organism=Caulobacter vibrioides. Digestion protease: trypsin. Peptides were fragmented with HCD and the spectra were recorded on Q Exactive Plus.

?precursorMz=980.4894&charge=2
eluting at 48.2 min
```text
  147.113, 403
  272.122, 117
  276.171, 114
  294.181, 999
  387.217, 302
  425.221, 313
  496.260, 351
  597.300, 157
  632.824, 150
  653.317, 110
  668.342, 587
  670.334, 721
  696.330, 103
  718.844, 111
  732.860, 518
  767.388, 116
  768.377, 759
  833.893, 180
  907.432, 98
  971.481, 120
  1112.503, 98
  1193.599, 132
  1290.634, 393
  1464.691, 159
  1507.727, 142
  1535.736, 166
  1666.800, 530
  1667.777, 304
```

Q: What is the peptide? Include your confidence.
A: VMRPGEPPTVEAAEAMFK
Probability: 99%
Competing matches: none

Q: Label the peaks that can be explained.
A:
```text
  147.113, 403 y1
  272.122, 117 EAA internal
  276.171, 114 y2-H2O
  294.181, 999 y2
  387.217, 302 b3
  425.221, 313 y3
  496.260, 351 y4
  597.300, 157 b11++
  632.824, 150 b12++
  653.317, 110 b6-NH3
  668.342, 587 b13++
  670.334, 721 b6
  696.330, 103 y6
  718.844, 111 ?
  732.860, 518 b14++
  767.388, 116 b7
  768.377, 759 b15++
  833.893, 180 b16++
  907.432, 98 b17++
  971.481, 120 prec-H2O++
  1112.503, 98 ?
  1193.599, 132 b11
  1290.634, 393 y12
  1464.691, 159 b14
  1507.727, 142 ?
  1535.736, 166 b15
  1666.800, 530 b16
  1667.777, 304 ?
```

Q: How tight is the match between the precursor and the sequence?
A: The theoretical value, m/z 980.4870, yields a relative error of +2.5 ppm.

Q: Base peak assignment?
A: For m/z 294.181, the assignment is y2: the last 2 residues (FK), charge 1+.

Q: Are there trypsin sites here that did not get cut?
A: The peptide contains none.